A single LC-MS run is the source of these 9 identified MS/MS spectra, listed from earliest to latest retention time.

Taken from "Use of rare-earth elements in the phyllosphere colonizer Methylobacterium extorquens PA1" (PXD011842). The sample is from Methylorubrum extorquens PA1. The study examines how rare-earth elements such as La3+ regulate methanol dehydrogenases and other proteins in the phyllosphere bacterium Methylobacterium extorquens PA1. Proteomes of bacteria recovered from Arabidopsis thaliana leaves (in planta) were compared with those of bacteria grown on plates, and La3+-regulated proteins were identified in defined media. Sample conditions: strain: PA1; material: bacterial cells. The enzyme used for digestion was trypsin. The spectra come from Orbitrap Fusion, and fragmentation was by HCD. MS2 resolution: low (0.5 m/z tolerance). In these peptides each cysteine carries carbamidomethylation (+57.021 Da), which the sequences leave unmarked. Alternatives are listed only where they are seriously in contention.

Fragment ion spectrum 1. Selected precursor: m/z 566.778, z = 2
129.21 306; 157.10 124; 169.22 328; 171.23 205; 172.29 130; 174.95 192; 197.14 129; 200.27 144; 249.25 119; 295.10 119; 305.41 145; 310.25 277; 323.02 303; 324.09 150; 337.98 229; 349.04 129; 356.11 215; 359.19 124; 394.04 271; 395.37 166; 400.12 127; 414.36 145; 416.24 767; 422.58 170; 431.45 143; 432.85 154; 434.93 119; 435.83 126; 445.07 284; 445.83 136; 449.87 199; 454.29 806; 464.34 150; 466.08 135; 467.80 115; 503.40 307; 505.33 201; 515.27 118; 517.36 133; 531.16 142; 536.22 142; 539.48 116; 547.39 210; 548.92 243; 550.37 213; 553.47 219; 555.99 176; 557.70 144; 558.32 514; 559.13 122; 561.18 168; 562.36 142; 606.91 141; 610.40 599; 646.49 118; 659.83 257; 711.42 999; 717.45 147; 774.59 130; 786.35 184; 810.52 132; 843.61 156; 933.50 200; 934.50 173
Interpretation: (-17.03)-QNPVTGHGPSR - 0.99
Calculated monoisotopic mass: 1131.5421 Da
Peak assignments:
129.21 306 (?); 157.10 124 (y1-H2O); 169.22 328 (?); 171.23 205 (?); 172.29 130 (?); 174.95 192 (?); 197.14 129 (?); 200.27 144 (?); 249.25 119 (?); 295.10 119 (a3); 305.41 145 (?); 310.25 277 (?); 323.02 303 (b3); 324.09 150 (?); 337.98 229 (?); 349.04 129 (?); 356.11 215 (?); 359.19 124 (y3); 394.04 271 (?); 395.37 166 (?); 400.12 127 (?); 414.36 145 (?); 416.24 767 (y4); 422.58 170 (?); 431.45 143 (?); 432.85 154 (?); 434.93 119 (?); 435.83 126 (?); 445.07 284 (?); 445.83 136 (?); 449.87 199 (?); 454.29 806 (y9²⁺); 464.34 150 (?); 466.08 135 (?); 467.80 115 (?); 503.40 307 (?); 505.33 201 (b5-H2O); 515.27 118 (?); 517.36 133 (?); 531.16 142 (?); 536.22 142 (?); 539.48 116 (?); 547.39 210 (?); 548.92 243 (?); 550.37 213 (?); 553.47 219 (y5); 555.99 176 (?); 557.70 144 (precursor-H2O²⁺); 558.32 514 (?); 559.13 122 (?); 561.18 168 (?); 562.36 142 (?); 606.91 141 (?); 610.40 599 (y6); 646.49 118 (?); 659.83 257 (?); 711.42 999 (y7); 717.45 147 (b7); 774.59 130 (b8); 786.35 184 (?); 810.52 132 (y8); 843.61 156 (?); 933.50 200 (?); 934.50 173 (?)

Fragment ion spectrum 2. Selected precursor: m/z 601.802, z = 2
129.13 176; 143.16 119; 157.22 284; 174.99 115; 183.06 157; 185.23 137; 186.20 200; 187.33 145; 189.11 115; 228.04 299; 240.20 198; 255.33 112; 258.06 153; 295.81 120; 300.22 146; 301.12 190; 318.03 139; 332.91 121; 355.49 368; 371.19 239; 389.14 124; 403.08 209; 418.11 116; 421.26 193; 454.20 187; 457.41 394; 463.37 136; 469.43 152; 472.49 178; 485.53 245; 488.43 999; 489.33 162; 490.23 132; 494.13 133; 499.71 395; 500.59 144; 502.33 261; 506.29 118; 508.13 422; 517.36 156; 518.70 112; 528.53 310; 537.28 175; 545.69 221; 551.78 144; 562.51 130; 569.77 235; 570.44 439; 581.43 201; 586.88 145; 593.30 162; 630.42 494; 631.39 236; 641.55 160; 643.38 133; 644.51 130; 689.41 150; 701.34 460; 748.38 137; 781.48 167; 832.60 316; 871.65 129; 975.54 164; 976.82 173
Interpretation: LADAMAQAQQR - 0.99
Calculated monoisotopic mass: 1201.5874 Da
Peak assignments:
129.13 176 (?); 143.16 119 (?); 157.22 284 (a2); 174.99 115 (?); 183.06 157 (?); 185.23 137 (b2); 186.20 200 (?); 187.33 145 (?); 189.11 115 (?); 228.04 299 (?); 240.20 198 (?); 255.33 112 (?); 258.06 153 (?); 295.81 120 (?); 300.22 146 (b3); 301.12 190 (?); 318.03 139 (?); 332.91 121 (?); 355.49 368 (?); 371.19 239 (b4); 389.14 124 (?); 403.08 209 (?); 418.11 116 (?); 421.26 193 (?); 454.20 187 (?); 457.41 394 (?); 463.37 136 (?); 469.43 152 (?); 472.49 178 (?); 485.53 245 (?); 488.43 999 (?); 489.33 162 (?); 490.23 132 (?); 494.13 133 (?); 499.71 395 (?); 500.59 144 (?); 502.33 261 (y4 or b5); 506.29 118 (?); 508.13 422 (?); 517.36 156 (?); 518.70 112 (?); 528.53 310 (?); 537.28 175 (?); 545.69 221 (?); 551.78 144 (?); 562.51 130 (?); 569.77 235 (?); 570.44 439 (?); 581.43 201 (?); 586.88 145 (?); 593.30 162 (?); 630.42 494 (y5); 631.39 236 (y5 iso1); 641.55 160 (?); 643.38 133 (?); 644.51 130 (?); 689.41 150 (?); 701.34 460 (y6 or b7); 748.38 137 (?); 781.48 167 (?); 832.60 316 (y7); 871.65 129 (?); 975.54 164 (?); 976.82 173 (?)

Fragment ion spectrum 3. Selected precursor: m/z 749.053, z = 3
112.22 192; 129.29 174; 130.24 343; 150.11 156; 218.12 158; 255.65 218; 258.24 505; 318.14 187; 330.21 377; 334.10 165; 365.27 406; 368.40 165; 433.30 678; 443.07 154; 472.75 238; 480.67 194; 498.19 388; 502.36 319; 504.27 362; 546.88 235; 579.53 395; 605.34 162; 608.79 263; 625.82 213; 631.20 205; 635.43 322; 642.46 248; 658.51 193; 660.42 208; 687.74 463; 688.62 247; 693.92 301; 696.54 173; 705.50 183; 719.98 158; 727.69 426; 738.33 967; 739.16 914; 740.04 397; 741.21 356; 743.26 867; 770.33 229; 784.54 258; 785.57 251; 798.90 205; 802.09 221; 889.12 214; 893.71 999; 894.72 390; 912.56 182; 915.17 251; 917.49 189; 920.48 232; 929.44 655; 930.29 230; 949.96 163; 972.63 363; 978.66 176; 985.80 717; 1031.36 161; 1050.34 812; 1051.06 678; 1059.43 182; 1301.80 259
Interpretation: ADRVQTTEEAAERSGLAALEK - 0.90
Calculated monoisotopic mass: 2244.1346 Da
Peak assignments:
112.22 192 (?); 129.29 174 (?); 130.24 343 (?); 150.11 156 (?); 218.12 158 (?); 255.65 218 (?); 258.24 505 (?); 318.14 187 (?); 330.21 377 (?); 334.10 165 (?); 365.27 406 (?); 368.40 165 (?); 433.30 678 (?); 443.07 154 (?); 472.75 238 (y9²⁺); 480.67 194 (?); 498.19 388 (?); 502.36 319 (?); 504.27 362 (?); 546.88 235 (?); 579.53 395 (?); 605.34 162 (?); 608.79 263 (y12²⁺); 625.82 213 (?); 631.20 205 (?); 635.43 322 (y18³⁺); 642.46 248 (b12-H2O²⁺); 658.51 193 (?); 660.42 208 (?); 687.74 463 (?); 688.62 247 (?); 693.92 301 (?); 696.54 173 (?); 705.50 183 (?); 719.98 158 (?); 727.69 426 (?); 738.33 967 (?); 739.16 914 (?); 740.04 397 (?); 741.21 356 (?); 743.26 867 (precursor-H2O³⁺); 770.33 229 (?); 784.54 258 (?); 785.57 251 (?); 798.90 205 (?); 802.09 221 (?); 889.12 214 (?); 893.71 999 (b17²⁺); 894.72 390 (?); 912.56 182 (?); 915.17 251 (?); 917.49 189 (?); 920.48 232 (?); 929.44 655 (b18²⁺); 930.29 230 (?); 949.96 163 (?); 972.63 363 (?); 978.66 176 (?); 985.80 717 (b19²⁺); 1031.36 161 (?); 1050.34 812 (b20²⁺); 1051.06 678 (?); 1059.43 182 (?); 1301.80 259 (?)

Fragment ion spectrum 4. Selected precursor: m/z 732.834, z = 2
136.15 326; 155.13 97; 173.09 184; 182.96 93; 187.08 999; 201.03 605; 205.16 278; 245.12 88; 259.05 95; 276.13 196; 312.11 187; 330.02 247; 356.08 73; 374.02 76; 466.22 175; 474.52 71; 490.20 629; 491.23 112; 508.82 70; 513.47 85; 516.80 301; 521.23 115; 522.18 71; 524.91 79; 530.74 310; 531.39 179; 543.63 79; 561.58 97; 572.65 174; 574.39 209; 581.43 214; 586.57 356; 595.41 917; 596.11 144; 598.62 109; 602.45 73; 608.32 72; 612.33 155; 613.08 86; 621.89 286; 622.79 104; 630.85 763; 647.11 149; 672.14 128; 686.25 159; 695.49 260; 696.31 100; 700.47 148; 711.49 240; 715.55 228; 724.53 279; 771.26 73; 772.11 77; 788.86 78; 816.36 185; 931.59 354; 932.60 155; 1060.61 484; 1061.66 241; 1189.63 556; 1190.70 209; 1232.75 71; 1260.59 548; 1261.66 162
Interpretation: YGIRPGATDEEAEG - 0.99
Calculated monoisotopic mass: 1463.6529 Da
Peak assignments:
136.15 326 (?); 155.13 97 (?); 173.09 184 (?); 182.96 93 (?); 187.08 999 (?); 201.03 605 (?); 205.16 278 (y2); 245.12 88 (?); 259.05 95 (?); 276.13 196 (y3); 312.11 187 (?); 330.02 247 (?); 356.08 73 (?); 374.02 76 (?); 466.22 175 (?); 474.52 71 (?); 490.20 629 (b4); 491.23 112 (b4 iso1); 508.82 70 (?); 513.47 85 (?); 516.80 301 (?); 521.23 115 (?); 522.18 71 (?); 524.91 79 (?); 530.74 310 (b10²⁺); 531.39 179 (?); 543.63 79 (?); 561.58 97 (?); 572.65 174 (?); 574.39 209 (?); 581.43 214 (?); 586.57 356 (?); 595.41 917 (b11²⁺); 596.11 144 (?); 598.62 109 (?); 602.45 73 (?); 608.32 72 (?); 612.33 155 (?); 613.08 86 (?); 621.89 286 (?); 622.79 104 (?); 630.85 763 (b12²⁺); 647.11 149 (?); 672.14 128 (?); 686.25 159 (?); 695.49 260 (b13²⁺); 696.31 100 (?); 700.47 148 (?); 711.49 240 (?); 715.55 228 (b7); 724.53 279 (?); 771.26 73 (?); 772.11 77 (?); 788.86 78 (?); 816.36 185 (b8); 931.59 354 (b9); 932.60 155 (b9 iso1); 1060.61 484 (b10); 1061.66 241 (b10 iso1); 1189.63 556 (b11); 1190.70 209 (b11 iso1); 1232.75 71 (a12); 1260.59 548 (b12); 1261.66 162 (b12 iso1)

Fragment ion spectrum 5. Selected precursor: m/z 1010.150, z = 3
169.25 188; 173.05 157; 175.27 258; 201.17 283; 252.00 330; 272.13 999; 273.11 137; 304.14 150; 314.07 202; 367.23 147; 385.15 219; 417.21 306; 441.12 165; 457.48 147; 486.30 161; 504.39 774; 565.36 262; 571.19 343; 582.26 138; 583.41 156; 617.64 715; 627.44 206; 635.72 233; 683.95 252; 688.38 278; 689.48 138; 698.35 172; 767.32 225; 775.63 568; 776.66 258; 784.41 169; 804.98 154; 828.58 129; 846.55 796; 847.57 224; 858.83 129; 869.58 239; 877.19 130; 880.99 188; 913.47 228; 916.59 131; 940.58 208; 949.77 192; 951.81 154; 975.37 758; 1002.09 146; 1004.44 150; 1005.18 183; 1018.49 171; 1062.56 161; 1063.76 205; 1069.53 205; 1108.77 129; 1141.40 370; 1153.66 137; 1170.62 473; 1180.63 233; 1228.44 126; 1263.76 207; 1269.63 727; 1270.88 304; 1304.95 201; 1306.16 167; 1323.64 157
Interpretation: RAVIGDAGEAEAEPAEAEEASEASAISLER - 0.99
Calculated monoisotopic mass: 3027.4269 Da
Peak assignments:
169.25 188 (?); 173.05 157 (?); 175.27 258 (y1); 201.17 283 (?); 252.00 330 (?); 272.13 999 (?); 273.11 137 (?); 304.14 150 (y2); 314.07 202 (?); 367.23 147 (?); 385.15 219 (?); 417.21 306 (y3); 441.12 165 (?); 457.48 147 (?); 486.30 161 (y4-H2O); 504.39 774 (y4); 565.36 262 (?); 571.19 343 (b12²⁺); 582.26 138 (?); 583.41 156 (?); 617.64 715 (y5); 627.44 206 (?); 635.72 233 (b13²⁺); 683.95 252 (b14²⁺); 688.38 278 (y6); 689.48 138 (y6 iso1); 698.35 172 (?); 767.32 225 (?); 775.63 568 (y7); 776.66 258 (y7 iso1); 784.41 169 (?); 804.98 154 (?); 828.58 129 (y8-H2O); 846.55 796 (y8); 847.57 224 (y8 iso1); 858.83 129 (?); 869.58 239 (b9); 877.19 130 (?); 880.99 188 (?); 913.47 228 (?); 916.59 131 (?); 940.58 208 (b10); 949.77 192 (?); 951.81 154 (?); 975.37 758 (y9 or b20-H2O²⁺); 1002.09 146 (?); 1004.44 150 (precursor-H2O³⁺); 1005.18 183 (?); 1018.49 171 (?); 1062.56 161 (y10); 1063.76 205 (?); 1069.53 205 (b11); 1108.77 129 (?); 1141.40 370 (?); 1153.66 137 (?); 1170.62 473 (?); 1180.63 233 (?); 1228.44 126 (?); 1263.76 207 (?); 1269.63 727 (b13); 1270.88 304 (?); 1304.95 201 (?); 1306.16 167 (?); 1323.64 157 (?)

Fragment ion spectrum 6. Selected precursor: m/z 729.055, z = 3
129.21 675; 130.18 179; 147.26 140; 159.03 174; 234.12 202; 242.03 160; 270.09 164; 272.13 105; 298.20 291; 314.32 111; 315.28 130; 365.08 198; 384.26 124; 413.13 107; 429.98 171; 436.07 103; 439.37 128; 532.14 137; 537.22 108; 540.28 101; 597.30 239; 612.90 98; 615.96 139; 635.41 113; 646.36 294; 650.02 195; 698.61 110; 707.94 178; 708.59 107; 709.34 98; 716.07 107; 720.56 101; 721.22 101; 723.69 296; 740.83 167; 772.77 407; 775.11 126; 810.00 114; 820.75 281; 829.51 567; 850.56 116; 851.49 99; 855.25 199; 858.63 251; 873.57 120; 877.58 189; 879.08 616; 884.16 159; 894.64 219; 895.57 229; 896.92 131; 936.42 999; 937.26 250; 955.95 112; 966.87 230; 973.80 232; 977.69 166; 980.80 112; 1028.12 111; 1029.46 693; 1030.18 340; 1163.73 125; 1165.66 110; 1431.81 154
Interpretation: KWDVLIAPRPDPVEGFMSK - 0.99
Calculated monoisotopic mass: 2184.1401 Da
Peak assignments:
129.21 675 (y1-H2O); 130.18 179 (?); 147.26 140 (y1); 159.03 174 (immonium W); 234.12 202 (y2); 242.03 160 (?); 270.09 164 (?); 272.13 105 (?); 298.20 291 (b2-NH3); 314.32 111 (?); 315.28 130 (b2); 365.08 198 (y3); 384.26 124 (?); 413.13 107 (b3-NH3); 429.98 171 (?); 436.07 103 (?); 439.37 128 (?); 532.14 137 (?); 537.22 108 (?); 540.28 101 (b9²⁺); 597.30 239 (?); 612.90 98 (?); 615.96 139 (?); 635.41 113 (?); 646.36 294 (b11²⁺); 650.02 195 (?); 698.61 110 (?); 707.94 178 (?); 708.59 107 (?); 709.34 98 (?); 716.07 107 (y13²⁺); 720.56 101 (?); 721.22 101 (?); 723.69 296 (?); 740.83 167 (?); 772.77 407 (y14²⁺); 775.11 126 (?); 810.00 114 (?); 820.75 281 (?); 829.51 567 (?); 850.56 116 (?); 851.49 99 (?); 855.25 199 (?); 858.63 251 (?); 873.57 120 (?); 877.58 189 (?); 879.08 616 (?); 884.16 159 (?); 894.64 219 (y8); 895.57 229 (a8); 896.92 131 (?); 936.42 999 (y17²⁺); 937.26 250 (?); 955.95 112 (?); 966.87 230 (?); 973.80 232 (?); 977.69 166 (?); 980.80 112 (?); 1028.12 111 (?); 1029.46 693 (y18²⁺); 1030.18 340 (?); 1163.73 125 (?); 1165.66 110 (?); 1431.81 154 (?)

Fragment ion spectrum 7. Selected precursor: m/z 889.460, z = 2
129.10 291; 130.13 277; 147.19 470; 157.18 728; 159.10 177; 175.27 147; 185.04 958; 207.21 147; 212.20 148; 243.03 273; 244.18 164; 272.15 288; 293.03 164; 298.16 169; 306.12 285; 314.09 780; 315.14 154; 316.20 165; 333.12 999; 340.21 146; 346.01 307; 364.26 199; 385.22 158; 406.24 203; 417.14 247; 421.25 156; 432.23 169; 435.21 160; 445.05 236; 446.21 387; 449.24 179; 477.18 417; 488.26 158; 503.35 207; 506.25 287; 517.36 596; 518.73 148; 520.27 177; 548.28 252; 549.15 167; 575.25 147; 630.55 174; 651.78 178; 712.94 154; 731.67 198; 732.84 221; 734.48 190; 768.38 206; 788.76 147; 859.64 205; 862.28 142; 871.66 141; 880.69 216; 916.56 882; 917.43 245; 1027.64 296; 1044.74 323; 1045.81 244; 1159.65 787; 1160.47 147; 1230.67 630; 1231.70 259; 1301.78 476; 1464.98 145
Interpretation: ALEYAADQGQTLALWK - 0.99
Calculated monoisotopic mass: 1776.9046 Da
Peak assignments:
129.10 291 (y1-H2O); 130.13 277 (?); 147.19 470 (y1); 157.18 728 (a2); 159.10 177 (immonium W); 175.27 147 (?); 185.04 958 (b2); 207.21 147 (?); 212.20 148 (?); 243.03 273 (?); 244.18 164 (?); 272.15 288 (?); 293.03 164 (?); 298.16 169 (?); 306.12 285 (?); 314.09 780 (b3); 315.14 154 (?); 316.20 165 (y2-NH3); 333.12 999 (y2); 340.21 146 (?); 346.01 307 (?); 364.26 199 (?); 385.22 158 (?); 406.24 203 (?); 417.14 247 (?); 421.25 156 (?); 432.23 169 (?); 435.21 160 (?); 445.05 236 (?); 446.21 387 (y3); 449.24 179 (a4); 477.18 417 (b4); 488.26 158 (?); 503.35 207 (?); 506.25 287 (?); 517.36 596 (y4); 518.73 148 (?); 520.27 177 (a5); 548.28 252 (b5); 549.15 167 (?); 575.25 147 (?); 630.55 174 (y5); 651.78 178 (?); 712.94 154 (?); 731.67 198 (y6); 732.84 221 (y13²⁺); 734.48 190 (b7); 768.38 206 (?); 788.76 147 (?); 859.64 205 (y7); 862.28 142 (b8); 871.66 141 (?); 880.69 216 (precursor-H2O²⁺); 916.56 882 (y8); 917.43 245 (y8 iso1); 1027.64 296 (y9-NH3); 1044.74 323 (y9); 1045.81 244 (y9 iso1); 1159.65 787 (y10); 1160.47 147 (y10 iso1); 1230.67 630 (y11); 1231.70 259 (y11 iso1); 1301.78 476 (y12); 1464.98 145 (y13)

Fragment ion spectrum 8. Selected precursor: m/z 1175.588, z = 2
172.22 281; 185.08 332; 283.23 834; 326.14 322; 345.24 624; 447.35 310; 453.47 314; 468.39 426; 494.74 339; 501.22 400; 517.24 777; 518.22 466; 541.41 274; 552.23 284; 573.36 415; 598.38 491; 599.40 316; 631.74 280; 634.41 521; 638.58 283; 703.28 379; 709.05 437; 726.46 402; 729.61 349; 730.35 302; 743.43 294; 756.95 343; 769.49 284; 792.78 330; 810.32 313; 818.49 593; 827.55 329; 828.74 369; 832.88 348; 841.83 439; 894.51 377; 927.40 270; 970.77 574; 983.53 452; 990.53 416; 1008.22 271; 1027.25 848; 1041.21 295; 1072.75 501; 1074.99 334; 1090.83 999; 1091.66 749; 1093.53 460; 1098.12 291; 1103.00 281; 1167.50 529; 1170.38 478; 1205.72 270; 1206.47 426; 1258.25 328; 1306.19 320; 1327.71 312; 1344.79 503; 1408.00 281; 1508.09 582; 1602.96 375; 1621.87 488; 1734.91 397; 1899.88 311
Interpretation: IGPGQYINTGGSDPSYLIGDLGR - 0.90
Calculated monoisotopic mass: 2349.1601 Da
Peak assignments:
172.22 281 (?); 185.08 332 (?); 283.23 834 (?); 326.14 322 (?); 345.24 624 (y3); 447.35 310 (?); 453.47 314 (b5); 468.39 426 (?); 494.74 339 (?); 501.22 400 (?); 517.24 777 (y5); 518.22 466 (?); 541.41 274 (?); 552.23 284 (?); 573.36 415 (?); 598.38 491 (b6-H2O); 599.40 316 (?); 631.74 280 (?); 634.41 521 (?); 638.58 283 (?); 703.28 379 (?); 709.05 437 (?); 726.46 402 (?); 729.61 349 (b7); 730.35 302 (?); 743.43 294 (y7); 756.95 343 (?); 769.49 284 (?); 792.78 330 (?); 810.32 313 (?); 818.49 593 (?); 827.55 329 (?); 828.74 369 (?); 832.88 348 (?); 841.83 439 (?); 894.51 377 (?); 927.40 270 (b9-NH3); 970.77 574 (?); 983.53 452 (b10-H2O); 990.53 416 (?); 1008.22 271 (?); 1027.25 848 (?); 1041.21 295 (?); 1072.75 501 (?); 1074.99 334 (?); 1090.83 999 (y10 or y21²⁺); 1091.66 749 (?); 1093.53 460 (?); 1098.12 291 (?); 1103.00 281 (?); 1167.50 529 (?); 1170.38 478 (?); 1205.72 270 (y11); 1206.47 426 (?); 1258.25 328 (?); 1306.19 320 (?); 1327.71 312 (?); 1344.79 503 (?); 1408.00 281 (?); 1508.09 582 (y15); 1602.96 375 (?); 1621.87 488 (y16); 1734.91 397 (y17); 1899.88 311 (?)

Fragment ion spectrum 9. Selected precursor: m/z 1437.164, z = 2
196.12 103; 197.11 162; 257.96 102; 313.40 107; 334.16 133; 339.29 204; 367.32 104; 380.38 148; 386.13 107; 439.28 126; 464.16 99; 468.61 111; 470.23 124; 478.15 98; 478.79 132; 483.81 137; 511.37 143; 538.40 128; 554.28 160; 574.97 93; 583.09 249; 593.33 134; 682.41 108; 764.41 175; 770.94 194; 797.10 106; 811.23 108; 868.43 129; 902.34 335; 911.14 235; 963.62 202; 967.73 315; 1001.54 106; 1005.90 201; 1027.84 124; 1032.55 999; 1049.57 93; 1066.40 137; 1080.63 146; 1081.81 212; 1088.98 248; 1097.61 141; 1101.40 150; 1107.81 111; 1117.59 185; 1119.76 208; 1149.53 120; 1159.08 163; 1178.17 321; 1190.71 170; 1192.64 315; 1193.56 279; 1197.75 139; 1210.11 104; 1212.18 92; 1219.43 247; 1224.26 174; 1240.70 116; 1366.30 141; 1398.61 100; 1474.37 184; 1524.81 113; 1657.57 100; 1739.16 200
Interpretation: AEGLIVLDGVWNDIADPEGCREECR - 0.90
Calculated monoisotopic mass: 2872.3120 Da
Peak assignments:
196.12 103 (?); 197.11 162 (?); 257.96 102 (?); 313.40 107 (?); 334.16 133 (?); 339.29 204 (?); 367.32 104 (?); 380.38 148 (?); 386.13 107 (?); 439.28 126 (?); 464.16 99 (y3); 468.61 111 (?); 470.23 124 (?); 478.15 98 (?); 478.79 132 (?); 483.81 137 (?); 511.37 143 (?); 538.40 128 (?); 554.28 160 (?); 574.97 93 (?); 583.09 249 (?); 593.33 134 (y4); 682.41 108 (?); 764.41 175 (?); 770.94 194 (?); 797.10 106 (?); 811.23 108 (?); 868.43 129 (b9); 902.34 335 (?); 911.14 235 (?); 963.62 202 (?); 967.73 315 (b10); 1001.54 106 (?); 1005.90 201 (?); 1027.84 124 (?); 1032.55 999 (?); 1049.57 93 (?); 1066.40 137 (?); 1080.63 146 (?); 1081.81 212 (?); 1088.98 248 (?); 1097.61 141 (?); 1101.40 150 (?); 1107.81 111 (?); 1117.59 185 (?); 1119.76 208 (?); 1149.53 120 (?); 1159.08 163 (?); 1178.17 321 (?); 1190.71 170 (?); 1192.64 315 (y9); 1193.56 279 (y9 iso1); 1197.75 139 (?); 1210.11 104 (?); 1212.18 92 (?); 1219.43 247 (?); 1224.26 174 (?); 1240.70 116 (?); 1366.30 141 (?); 1398.61 100 (?); 1474.37 184 (?); 1524.81 113 (?); 1657.57 100 (?); 1739.16 200 (?)